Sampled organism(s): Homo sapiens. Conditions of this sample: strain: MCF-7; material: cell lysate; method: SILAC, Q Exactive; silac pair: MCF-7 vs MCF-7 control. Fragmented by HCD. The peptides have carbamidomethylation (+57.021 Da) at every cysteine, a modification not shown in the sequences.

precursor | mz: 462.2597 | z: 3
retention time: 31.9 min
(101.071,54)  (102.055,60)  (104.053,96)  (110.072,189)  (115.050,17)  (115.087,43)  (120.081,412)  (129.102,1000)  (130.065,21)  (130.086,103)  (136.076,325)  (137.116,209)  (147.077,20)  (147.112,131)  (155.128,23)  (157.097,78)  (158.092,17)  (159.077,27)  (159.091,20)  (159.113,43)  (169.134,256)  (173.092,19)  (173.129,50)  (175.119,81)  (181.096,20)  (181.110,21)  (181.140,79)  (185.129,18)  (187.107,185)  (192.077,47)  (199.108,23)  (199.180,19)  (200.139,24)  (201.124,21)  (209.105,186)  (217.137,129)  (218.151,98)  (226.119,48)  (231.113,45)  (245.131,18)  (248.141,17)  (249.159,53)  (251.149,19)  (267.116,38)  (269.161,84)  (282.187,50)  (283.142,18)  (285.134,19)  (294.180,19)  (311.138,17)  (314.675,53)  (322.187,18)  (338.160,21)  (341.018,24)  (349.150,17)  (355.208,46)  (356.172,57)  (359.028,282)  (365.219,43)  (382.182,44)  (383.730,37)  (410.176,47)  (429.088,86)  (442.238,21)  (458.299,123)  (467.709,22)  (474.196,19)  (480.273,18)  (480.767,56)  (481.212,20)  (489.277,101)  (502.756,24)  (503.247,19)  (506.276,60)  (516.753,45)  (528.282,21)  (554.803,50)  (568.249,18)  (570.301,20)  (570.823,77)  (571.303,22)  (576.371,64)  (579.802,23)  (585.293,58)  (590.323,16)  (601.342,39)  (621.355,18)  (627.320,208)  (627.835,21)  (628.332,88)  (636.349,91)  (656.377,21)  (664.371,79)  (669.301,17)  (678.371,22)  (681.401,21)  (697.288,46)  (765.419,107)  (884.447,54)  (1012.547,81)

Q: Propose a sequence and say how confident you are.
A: LMKKELNYFAK
Estimated confidence: secure, 99%
Alternative assignments: none in contention

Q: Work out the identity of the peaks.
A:
147.112,y1+
218.151,y2+
365.219,y3+
528.282,y4+
884.447,y7+
1012.547,y8+
570.823,y9++
636.349,y10++
245.131,b2+
129.102,y1-H2O+
130.086,y1-NH3+
200.139,y2-H2O+
201.124,y2-NH3+
627.835,y10-NH3++
217.137,a2+
102.055,immonium E
104.053,immonium M
120.081,immonium F
136.076,immonium Y